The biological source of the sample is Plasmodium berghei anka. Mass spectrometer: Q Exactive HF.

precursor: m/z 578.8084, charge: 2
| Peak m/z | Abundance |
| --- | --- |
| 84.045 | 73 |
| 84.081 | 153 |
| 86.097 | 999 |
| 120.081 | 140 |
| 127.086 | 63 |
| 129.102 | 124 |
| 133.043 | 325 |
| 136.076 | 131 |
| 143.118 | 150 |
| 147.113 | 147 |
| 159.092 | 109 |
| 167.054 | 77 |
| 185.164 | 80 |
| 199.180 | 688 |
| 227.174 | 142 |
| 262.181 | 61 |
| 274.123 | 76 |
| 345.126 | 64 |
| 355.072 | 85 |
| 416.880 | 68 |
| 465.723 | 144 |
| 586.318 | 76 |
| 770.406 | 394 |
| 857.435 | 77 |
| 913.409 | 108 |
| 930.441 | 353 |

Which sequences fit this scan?
LIC[Carbamidomethyl]PSYYLK
Posterior probability: 99%

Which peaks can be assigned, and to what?
84.081	immonium K-NH3
86.097	immonium L/I
129.102	y1-H2O
133.043	immonium C(cam)
136.076	immonium Y
147.113	y1
199.180	a2
227.174	b2
274.123	int IC[Carbamidomethyl]
345.126	int C[Carbamidomethyl]PS
465.723	y7++
586.318	y4
770.406	y6
913.409	y7-NH3
930.441	y7

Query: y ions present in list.
y1, y4, y6 and y7.